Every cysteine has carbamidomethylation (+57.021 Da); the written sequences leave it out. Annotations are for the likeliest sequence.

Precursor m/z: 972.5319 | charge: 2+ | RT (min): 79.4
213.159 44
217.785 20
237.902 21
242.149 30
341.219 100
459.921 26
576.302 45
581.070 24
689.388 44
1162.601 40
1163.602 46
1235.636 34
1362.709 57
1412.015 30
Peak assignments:
- b3, 341.219
- y12, 1362.709
- y10 isotope, 1163.602
- y5, 576.302
- b2, 213.159
- y6, 689.388
- y10, 1162.601
- int(QL), 242.149
Best hit: IVQLQEAMQTILSDLNK (prob. 0.90)
Mods: none
Chemical formula: C84H146N22O28S
Explained intensity: 72%
Bond coverage: 6 of 16
Organism: Galleria mellonella
Precursor neutral mass: 1943.049 Da

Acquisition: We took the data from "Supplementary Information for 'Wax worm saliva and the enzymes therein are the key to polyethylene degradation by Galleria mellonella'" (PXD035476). Organism(s): Galleria mellonella. Experimental condition: material: saliva; time: larva; medium: beeswax. Protein digestion was performed with trypsin. Spectrometer: Q Exactive HF.